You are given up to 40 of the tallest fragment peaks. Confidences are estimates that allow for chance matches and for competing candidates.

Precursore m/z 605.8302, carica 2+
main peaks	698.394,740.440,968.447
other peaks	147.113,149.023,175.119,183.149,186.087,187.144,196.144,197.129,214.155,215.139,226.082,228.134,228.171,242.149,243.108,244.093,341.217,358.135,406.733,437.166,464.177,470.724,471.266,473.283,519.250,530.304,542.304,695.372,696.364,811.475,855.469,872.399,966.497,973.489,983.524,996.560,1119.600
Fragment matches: 175.119 y1+, 473.283 y4+, 530.304 y5+, 740.440 y7+, 855.469 y8+, 983.524 y9+, 228.134 b2+, 966.497 y9-NH3+, 358.135 int(NQD)
Assignment: INQDPLGIQGR
Probability correct: 0.99
Modified residues: none | Formula: C51H87N17O17 | Theoretical neutral mass: 1209.6466 Da | Mass error: -0.6 ppm | Intensity explained: 40% | Cleavages seen: 6 of 10 | Observed mass: 1209.646 Da | Residues the ladder does not order: I1-N2, P5-L6, I8-G10

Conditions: The specimen is from Mus musculus. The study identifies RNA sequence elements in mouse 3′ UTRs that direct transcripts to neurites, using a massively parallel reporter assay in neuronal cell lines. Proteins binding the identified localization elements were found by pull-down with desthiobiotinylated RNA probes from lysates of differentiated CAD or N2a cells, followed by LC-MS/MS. Sample details: material: RNA pull-down eluate from differentiated neuronal cell lysate; extract: desthiobiotinylated RNA affinity purification. The digesting enzyme was trypsin. Spectra from Q Exactive HF. Multiply charged fragments may be listed at their singly charged m/z, since the data were charge-deconvoluted.